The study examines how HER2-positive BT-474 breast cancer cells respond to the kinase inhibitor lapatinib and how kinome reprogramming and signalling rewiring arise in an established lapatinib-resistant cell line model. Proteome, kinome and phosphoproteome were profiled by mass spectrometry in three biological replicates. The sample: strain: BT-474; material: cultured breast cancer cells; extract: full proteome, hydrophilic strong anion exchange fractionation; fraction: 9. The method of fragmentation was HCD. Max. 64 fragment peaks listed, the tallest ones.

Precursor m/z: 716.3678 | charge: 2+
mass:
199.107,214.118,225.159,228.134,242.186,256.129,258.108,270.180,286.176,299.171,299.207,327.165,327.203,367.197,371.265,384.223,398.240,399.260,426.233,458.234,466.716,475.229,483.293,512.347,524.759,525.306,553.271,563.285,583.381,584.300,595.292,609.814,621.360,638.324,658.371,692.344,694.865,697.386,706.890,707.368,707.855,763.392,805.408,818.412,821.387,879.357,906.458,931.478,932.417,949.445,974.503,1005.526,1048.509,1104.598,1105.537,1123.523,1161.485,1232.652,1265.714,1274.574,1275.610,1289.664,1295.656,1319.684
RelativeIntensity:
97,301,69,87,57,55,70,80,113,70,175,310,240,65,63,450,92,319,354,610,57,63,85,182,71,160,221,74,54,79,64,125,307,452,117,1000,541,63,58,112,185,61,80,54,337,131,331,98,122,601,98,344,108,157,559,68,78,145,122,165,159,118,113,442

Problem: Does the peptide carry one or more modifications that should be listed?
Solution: Yes, as follows: carbamylation on the N-terminus.

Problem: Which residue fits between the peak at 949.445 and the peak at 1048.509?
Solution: Spacing 99.064 -> valine (V), residue mass 99.068.

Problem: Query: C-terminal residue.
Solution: The residue is arginine (R).

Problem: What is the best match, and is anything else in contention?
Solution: [Carbamyl]-LGLGVQEPHPGER
ID confidence: very high

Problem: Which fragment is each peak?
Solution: {"b2": 214.118, "internal-VQ": 228.134, "internal-QE": 258.108, "internal-LGV": 270.180, "a3": 299.207, "b3": 327.203, "b4": 384.223, "internal-LGVQ": 398.240, "y4": 458.234, "y8-NH3²⁺": 466.716, "y8²⁺": 475.229, "b5": 483.293, "y9²⁺": 524.759, "y10²⁺": 553.271, "y5": 595.292, "y11²⁺": 609.814, "y12²⁺": 638.324, "y6": 692.344, "precursor-H2O²⁺": 707.368, "precursor-NH3²⁺": 707.855, "y7": 821.387, "y8-NH3": 932.417, "y8": 949.445, "b9": 974.503, "y9": 1048.509, "y10": 1105.537}

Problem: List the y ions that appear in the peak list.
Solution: y4, y5, y6, y7, y8, y9, y10, y11 and y12.

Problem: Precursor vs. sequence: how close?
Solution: m/z (calc) = 716.3706; error = -3.9 ppm.